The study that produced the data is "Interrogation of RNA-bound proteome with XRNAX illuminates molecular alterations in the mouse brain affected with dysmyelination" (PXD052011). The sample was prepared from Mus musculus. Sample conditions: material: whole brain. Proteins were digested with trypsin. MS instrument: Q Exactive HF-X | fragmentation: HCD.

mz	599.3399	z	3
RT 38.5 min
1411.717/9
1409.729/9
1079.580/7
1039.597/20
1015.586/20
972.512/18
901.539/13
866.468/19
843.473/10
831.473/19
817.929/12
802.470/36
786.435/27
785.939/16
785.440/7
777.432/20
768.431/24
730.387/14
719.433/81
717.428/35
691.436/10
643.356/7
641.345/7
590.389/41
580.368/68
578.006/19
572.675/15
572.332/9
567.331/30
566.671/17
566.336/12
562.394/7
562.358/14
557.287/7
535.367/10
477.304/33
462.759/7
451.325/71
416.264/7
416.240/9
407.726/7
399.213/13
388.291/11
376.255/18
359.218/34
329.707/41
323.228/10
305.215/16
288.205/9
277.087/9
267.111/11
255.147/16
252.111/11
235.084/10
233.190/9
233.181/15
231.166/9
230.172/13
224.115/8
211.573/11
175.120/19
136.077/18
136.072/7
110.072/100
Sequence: (tmtpro)-ATLEM(ox)VNHEK(tmtpro), very high
Error: +10.2 ppm
Share of listed intensity explained: 58%
Bonds covered: 9 of 9
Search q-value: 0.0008
Species: Mus musculus
Precursor neutral mass: 1794.998 Da
Annotation: 110.072 immonium H, 224.115 int NH-28, 252.111 int NH, 267.111 int HE, 277.087 int EM(ox), 305.215 intact tag, 359.218 y3^2+, 376.255 b1, 407.726 y4-17^2+, 416.240 y4^2+, 451.325 y1, 477.304 b2, 562.358 y2-18, 562.394 a3, 578.006 precursor-64^3+, 580.368 y2, 590.389 b3, 691.436 a4, 717.428 y3, 719.433 b4, 802.470 b5-64, 831.473 y4, 866.468 b5, 901.539 b6-64, 1015.586 b7-64, 1079.580 b7